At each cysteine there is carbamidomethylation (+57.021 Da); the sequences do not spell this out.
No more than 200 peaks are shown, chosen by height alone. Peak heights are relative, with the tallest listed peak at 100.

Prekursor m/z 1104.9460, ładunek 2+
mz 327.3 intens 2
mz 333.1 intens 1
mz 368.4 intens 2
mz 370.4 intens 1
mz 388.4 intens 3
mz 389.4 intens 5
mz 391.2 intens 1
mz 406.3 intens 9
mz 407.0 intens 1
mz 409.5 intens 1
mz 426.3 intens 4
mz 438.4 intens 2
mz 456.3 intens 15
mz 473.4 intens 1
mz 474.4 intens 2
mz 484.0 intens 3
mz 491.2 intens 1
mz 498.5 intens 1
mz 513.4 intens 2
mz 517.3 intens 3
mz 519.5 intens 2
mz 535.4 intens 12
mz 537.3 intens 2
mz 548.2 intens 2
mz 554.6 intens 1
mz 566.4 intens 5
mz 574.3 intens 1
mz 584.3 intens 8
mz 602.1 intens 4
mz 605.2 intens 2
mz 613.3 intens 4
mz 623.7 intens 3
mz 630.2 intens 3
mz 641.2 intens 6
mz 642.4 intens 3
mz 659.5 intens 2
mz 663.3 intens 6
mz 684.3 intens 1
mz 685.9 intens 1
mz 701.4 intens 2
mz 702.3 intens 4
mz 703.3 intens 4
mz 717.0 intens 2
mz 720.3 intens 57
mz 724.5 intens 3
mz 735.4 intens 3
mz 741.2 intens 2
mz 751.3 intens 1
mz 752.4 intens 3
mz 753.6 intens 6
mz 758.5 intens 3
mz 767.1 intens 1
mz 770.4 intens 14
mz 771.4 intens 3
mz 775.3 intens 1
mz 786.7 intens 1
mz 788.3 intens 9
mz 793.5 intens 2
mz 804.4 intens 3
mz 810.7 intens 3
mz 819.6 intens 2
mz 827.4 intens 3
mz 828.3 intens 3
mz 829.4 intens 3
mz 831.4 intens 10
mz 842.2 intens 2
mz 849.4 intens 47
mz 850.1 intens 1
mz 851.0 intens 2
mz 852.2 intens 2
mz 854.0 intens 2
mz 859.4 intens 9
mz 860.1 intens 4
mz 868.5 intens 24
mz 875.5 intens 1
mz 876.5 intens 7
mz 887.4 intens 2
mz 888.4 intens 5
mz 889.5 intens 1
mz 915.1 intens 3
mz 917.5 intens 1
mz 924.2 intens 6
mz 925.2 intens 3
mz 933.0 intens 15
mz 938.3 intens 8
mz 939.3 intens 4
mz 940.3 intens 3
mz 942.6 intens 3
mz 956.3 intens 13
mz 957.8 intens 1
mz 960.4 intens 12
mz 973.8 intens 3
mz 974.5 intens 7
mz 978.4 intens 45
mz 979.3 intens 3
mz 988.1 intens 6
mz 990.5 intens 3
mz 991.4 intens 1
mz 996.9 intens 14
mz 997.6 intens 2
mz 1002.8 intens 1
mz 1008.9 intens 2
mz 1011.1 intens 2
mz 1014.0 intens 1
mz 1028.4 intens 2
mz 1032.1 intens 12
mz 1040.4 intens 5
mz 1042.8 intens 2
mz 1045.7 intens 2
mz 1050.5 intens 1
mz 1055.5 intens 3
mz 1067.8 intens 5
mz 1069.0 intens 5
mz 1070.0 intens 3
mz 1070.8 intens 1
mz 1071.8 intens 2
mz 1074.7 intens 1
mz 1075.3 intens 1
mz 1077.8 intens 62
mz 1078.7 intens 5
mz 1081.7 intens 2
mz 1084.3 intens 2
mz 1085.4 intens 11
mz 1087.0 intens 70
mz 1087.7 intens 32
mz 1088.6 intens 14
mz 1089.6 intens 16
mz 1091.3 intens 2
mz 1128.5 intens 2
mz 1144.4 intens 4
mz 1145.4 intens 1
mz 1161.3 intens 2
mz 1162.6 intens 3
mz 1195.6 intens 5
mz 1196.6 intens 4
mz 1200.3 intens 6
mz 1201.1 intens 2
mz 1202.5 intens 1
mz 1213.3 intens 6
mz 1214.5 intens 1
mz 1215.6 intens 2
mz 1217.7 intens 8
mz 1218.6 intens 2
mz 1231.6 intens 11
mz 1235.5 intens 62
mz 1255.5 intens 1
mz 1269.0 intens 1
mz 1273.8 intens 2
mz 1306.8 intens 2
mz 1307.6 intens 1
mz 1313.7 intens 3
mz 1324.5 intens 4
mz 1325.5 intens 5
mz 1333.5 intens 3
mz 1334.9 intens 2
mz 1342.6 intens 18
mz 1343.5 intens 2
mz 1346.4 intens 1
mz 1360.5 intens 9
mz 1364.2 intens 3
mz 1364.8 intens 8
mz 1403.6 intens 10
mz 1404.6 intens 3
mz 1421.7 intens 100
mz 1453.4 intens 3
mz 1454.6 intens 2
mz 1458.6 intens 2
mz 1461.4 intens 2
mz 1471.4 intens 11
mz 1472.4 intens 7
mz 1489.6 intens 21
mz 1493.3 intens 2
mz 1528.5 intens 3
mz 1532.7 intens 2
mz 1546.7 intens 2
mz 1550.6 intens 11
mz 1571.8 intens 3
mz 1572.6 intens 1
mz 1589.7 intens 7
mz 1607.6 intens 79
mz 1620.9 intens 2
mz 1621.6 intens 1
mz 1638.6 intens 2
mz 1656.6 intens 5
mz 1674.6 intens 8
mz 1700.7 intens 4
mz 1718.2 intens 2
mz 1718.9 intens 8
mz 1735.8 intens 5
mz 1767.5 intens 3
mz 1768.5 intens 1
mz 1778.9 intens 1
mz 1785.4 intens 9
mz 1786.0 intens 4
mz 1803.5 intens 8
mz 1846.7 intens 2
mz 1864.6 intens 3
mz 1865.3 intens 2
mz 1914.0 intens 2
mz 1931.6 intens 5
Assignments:
- y3 +QMK, 406.3
- y4 +E, 535.4
- y5 +Q, 663.3
- y6 +G, 720.3
- y7 +E, 849.4
- y8 +E, 978.4
- y10 +EQ, 1235.5
- y12 +GE, 1421.7
- y13 +E, 1550.6
- y14 +G, 1607.6
- y15 +Q, 1735.8
- y15++, 868.5
- y16++ +E, 933.0
- y17++ +Q, 996.9
- b4, 474.4
- b7 +QGE, 788.3
- b9 +GE, 974.5
- b11 +EQ, 1231.6
- b12 +E, 1360.5
- b13 +E, 1489.6
- b15 +GQ, 1674.6
- b17 +EQ, 1931.6
- y4-H2O, 517.3
- y7-H2O, 831.4
- y8-H2O, 960.4
- y9-NH3, 1089.6
- y12-H2O, 1403.6
- y14-H2O, 1589.7
- y15-H2O++, 859.4
- y16-H2O, 1846.7
- b3-H2O, 327.3
- b4-H2O, 456.3
- b5-H2O, 584.3
- b6-H2O, 641.2
- b7-H2O, 770.4
- b8-H2O, 827.4
- b8-NH3, 828.3
- b9-H2O, 956.3
- b10-H2O, 1085.4
- b12-H2O, 1342.6
- b14-H2O, 1528.5
- b15-H2O, 1656.6
- y8 isotope, 979.3
Interpretation: ESQEQGEGEEQEEGQEQMK (0.99)
Molecular formula: C85H133N25O42S | Theoretical neutral mass: 2207.8761 Da | Error: +0.6 ppm | Intensity explained: 54% | Cleavages seen: 14 of 18 | Organism: Saccharomyces cerevisiae

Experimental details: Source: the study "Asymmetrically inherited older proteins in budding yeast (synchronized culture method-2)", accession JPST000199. The sample was obtained from Saccharomyces cerevisiae. The peptides result from digestion with trypsin. Instrument used: LTQ Orbitrap. Low-resolution MS/MS; allow 0.5 m/z on fragment masses.